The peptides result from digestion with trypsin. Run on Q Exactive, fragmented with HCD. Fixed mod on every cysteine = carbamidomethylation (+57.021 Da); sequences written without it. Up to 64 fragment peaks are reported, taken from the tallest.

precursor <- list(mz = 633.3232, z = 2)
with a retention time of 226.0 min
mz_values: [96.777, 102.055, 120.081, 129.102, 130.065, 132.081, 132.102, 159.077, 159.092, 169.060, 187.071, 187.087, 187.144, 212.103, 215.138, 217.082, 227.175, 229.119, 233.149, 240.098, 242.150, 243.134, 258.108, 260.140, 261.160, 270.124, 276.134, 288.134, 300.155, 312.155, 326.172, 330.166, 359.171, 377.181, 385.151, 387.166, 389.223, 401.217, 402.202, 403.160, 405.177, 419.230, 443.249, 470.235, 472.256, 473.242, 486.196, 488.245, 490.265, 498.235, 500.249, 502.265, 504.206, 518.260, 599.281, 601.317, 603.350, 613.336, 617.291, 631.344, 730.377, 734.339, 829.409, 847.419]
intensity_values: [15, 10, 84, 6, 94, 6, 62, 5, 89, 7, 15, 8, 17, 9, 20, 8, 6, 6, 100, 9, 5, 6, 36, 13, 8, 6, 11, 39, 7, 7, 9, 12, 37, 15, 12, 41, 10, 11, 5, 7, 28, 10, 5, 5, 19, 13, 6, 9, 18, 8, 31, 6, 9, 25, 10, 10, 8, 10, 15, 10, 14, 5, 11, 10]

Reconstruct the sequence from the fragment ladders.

The precursor, m/z 633.3232 with charge state 2+, has neutral mass 1264.632 Da.

y ions: C-terminus first, starting mass water plus a proton (19.018):
y1 132.102: +113.084 = L/I
y2 233.149: +101.047 = T
y3 419.230: +186.081 = W
From the final y ion to the full peptide (MH+): 846.41 = an unread stretch

b series, read from the N-terminus, beginning at a proton (1.007):
b ion 187.071: +186.064 = possibly W, or A + D, or E + G (order not shown)
b ion 258.108: +71.037 = A
b ion 405.177: +147.069 = F
b ion 518.260: +113.083 = L/I
b ion 631.344: +113.084 = L/I
b ion 847.419: +216.075 = possibly D + T, or E + S (order not shown)
The gap from the last b ion to the whole peptide (MH+, less water) is 400.21, which corresponds to an unread stretch

These singly charged ions give only part of the sequence: [186.064 Da]AFLL[216.075 Da]WTL. L stands for leucine or isoleucine, which have the same mass.

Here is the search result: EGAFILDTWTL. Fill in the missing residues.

186.064: EG, 186.064 by calculation
216.075: DT, 216.075 by calculation
Whole peptide: calculated 1264.634 Da, measured 1264.632.

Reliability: secure
Fragment assignments: a1 102.06; immonium F 120.08; y1 132.10; a2 159.08; immonium W 159.09; b2-H2O 169.06; b2 187.07; y2-H2O 215.14; internal DT 217.08; internal IL 227.18; internal LD 229.12; y2 233.15; b3-H2O 240.10; b3 258.11; internal TW-CO 260.14; internal FI 261.16; internal TW-H2O 270.12; internal GAF 276.13; internal TW 288.13; internal LDT-H2O 312.16; internal LDT 330.17; a4 377.18; internal DTW-H2O 385.15; b4-H2O 387.17; y3-H2O 401.22; internal DTW 403.16; b4 405.18; y3 419.23; internal ILDT 443.25; a5 490.27; b5-H2O 500.25; y4-H2O 502.27; internal DTWT 504.21; b5 518.26; a6 603.35; b6-H2O 613.34; y5-H2O 617.29; b6 631.34; y6-H2O 730.38; b8-H2O 829.41; b8 847.42